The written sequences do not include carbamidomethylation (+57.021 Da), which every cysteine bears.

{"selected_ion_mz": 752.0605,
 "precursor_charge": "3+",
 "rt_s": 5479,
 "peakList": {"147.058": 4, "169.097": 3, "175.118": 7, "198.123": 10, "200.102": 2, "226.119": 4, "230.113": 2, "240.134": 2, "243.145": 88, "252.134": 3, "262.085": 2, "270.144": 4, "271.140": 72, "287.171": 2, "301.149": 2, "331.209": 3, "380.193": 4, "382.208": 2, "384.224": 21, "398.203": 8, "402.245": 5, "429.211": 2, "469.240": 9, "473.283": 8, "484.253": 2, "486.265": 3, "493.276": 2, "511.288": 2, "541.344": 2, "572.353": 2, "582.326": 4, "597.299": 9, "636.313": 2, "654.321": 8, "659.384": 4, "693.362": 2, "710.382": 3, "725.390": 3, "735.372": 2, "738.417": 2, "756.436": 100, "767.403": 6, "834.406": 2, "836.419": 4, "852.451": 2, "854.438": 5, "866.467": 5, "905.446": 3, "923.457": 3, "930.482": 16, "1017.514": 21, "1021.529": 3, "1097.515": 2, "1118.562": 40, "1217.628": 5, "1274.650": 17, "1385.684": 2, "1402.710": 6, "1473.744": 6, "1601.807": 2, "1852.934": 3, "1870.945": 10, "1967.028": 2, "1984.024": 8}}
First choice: GIAFAAKPLETSYFQVENIR
Match probability: 35%
Peak assignments:
* 175.118 = y(1)
* 402.245 = y(3)
* 1385.684 = y(11)
* 659.384 = b(7)
* 756.436 = b(8)
* 1852.934 = b(17)
* 738.417 = b(8)-H2O

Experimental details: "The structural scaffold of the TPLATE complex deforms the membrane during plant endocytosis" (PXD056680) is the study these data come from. The sample material stems from Arabidopsis thaliana. Digested with trypsin. Fragmentation type: HCD.